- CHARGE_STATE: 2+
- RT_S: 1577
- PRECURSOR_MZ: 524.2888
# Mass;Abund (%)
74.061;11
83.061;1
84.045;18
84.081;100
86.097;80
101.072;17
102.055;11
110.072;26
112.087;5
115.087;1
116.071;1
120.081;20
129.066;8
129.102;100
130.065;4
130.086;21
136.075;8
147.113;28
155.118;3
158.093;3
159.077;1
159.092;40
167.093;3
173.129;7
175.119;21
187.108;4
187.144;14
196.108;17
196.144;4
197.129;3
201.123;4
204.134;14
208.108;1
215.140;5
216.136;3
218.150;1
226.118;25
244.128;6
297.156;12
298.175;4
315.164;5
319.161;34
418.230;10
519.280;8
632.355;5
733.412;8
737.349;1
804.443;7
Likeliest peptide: DKATLTVD[+57.0215]K [75%]; alternatively something else [25%]
Neutral mass: 1046.563 Da
Fragment assignments:
147.11,y1 +K
319.16,y2 +D[+57.0215]
418.23,y3 +V
519.28,y4 +T
632.36,y5 +L
733.41,y6 +T
804.44,y7 +A
244.13,b2 +DK
315.16,b3 +A
129.10,y1-H2O
130.09,y1-NH3
226.12,b2-H2O
297.16,b3-H2O
216.14,a2
74.06,T immonium
84.08,K-NH3 immonium
86.10,L/I immonium

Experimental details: The biological source of the sample is Arabidopsis thaliana. Proteins were subjected to digestion with trypsin. Measurements were performed with Q Exactive as the instrument.